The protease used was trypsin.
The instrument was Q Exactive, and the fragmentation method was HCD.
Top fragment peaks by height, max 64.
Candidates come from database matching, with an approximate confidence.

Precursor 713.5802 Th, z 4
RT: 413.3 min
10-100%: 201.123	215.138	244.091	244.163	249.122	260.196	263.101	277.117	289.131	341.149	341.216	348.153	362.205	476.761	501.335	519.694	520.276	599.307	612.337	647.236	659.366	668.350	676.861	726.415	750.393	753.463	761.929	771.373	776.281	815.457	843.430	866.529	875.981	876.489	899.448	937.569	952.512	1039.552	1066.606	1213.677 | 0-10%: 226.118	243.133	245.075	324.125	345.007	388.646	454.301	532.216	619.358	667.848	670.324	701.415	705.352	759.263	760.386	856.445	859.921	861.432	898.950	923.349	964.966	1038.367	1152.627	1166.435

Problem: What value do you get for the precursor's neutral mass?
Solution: Computed: 2850.292 Da. Method: (m/z − 1.00728) × 4.

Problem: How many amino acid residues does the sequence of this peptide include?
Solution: Peptide length = 23 residues.

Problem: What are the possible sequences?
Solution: C[+57.0215]KDQDEFDQWFEAISHNAELQIK (99%)

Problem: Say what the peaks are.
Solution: 750.39 (y13++), 348.15 (int. FEA), 843.43 (y14++), 1039.55 (y9), 612.34 (y11++), 676.86 (y12++), 520.28 (y9++), 776.28 (b6), 260.20 (y2), 952.51 (y8), 815.46 (y7), 899.45 (y15-NH3++ M+1), 289.13 (b2), 647.24 (b5), 476.76 (y8++), 501.34 (y4), 519.69 (b8++), 668.35 (y12-NH3++), 324.13 (b5++), 667.85 (y12-H2O++), 1166.44 (b9), 1152.63 (y10), 532.22 (b4), 964.97 (y16++), 388.65 (b6++), 701.42 (y6), 923.35 (b7), 1038.37 (b8), 898.95 (y15-NH3++), 759.26 (b6-NH3)